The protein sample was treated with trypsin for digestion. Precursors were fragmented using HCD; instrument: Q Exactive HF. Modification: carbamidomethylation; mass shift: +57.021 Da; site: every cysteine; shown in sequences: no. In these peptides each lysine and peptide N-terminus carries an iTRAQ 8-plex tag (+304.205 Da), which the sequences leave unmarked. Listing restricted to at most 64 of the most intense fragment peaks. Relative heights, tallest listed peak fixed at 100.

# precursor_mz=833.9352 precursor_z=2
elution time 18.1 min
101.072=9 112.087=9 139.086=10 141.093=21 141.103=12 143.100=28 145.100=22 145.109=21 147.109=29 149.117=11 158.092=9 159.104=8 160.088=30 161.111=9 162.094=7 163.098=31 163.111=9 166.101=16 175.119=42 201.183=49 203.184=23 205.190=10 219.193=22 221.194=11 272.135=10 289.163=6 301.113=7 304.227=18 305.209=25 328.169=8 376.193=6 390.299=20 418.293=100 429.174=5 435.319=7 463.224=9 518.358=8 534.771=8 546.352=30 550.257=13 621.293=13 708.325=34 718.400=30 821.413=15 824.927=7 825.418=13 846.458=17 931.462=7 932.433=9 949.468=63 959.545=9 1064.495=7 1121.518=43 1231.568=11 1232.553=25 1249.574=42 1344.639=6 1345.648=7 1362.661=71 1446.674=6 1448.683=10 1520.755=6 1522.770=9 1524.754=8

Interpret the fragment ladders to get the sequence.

Since the precursor at m/z 833.9352 has charge 2+, its neutral mass is 1665.856 Da.

y series, read from the C-terminus, starting from water plus a proton (19.018):
y1 175.119: +156.101 = R
y2 289.163: +114.044 = N
y3 376.193: +87.030 = S
y4 463.224: +87.031 = S
y5 550.257: +87.033 = S
y6 621.293: +71.036 = A
y7 708.325: +87.032 = S
y8 821.413: +113.088 = L/I
y9 949.468: +128.055 = Q
y10 1064.495: +115.027 = D
y11 1121.518: +57.023 = G
y12 1249.574: +128.056 = Q
Subtract the last y ion from the whole peptide (MH+): 417.29 = L/I with the terminal +304.21

b series, reading in from the N-terminus, initial value a proton (1.007):
b1 418.293: +417.286 = L/I with the terminal +304.21
b2 546.352: +128.059 = Q
b4 718.400: +172.048 = a mass that would fit D + G
b5 846.458: +128.058 = Q
b6 959.545: +113.087 = L/I

The peptide LQGDQISASSSNR is the match, with a theoretical mass of 1665.859 Da. Note that the steps do not separate L from I.

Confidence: 0.99
Marked peaks: imm(Q) 101.07, imm(R-NH3) 112.09, y1-NH3 158.09, y1 175.12, y2-NH3 272.14, y2 289.16, internal QGD 301.11, y3 376.19, a1 390.30, b1 418.29, internal QGDQ 429.17, y4 463.22, a2 518.36, b2 546.35, y5 550.26, y6 621.29, y7 708.33, b4 718.40, y8 821.41, precursor-H2O²⁺ 824.93, precursor-NH3²⁺ 825.42, b5 846.46, y9-H2O 931.46, y9-NH3 932.43, y9 949.47, b6 959.55, y10 1064.50, y11 1121.52, y12-H2O 1231.57, y12-NH3 1232.55, y12 1249.57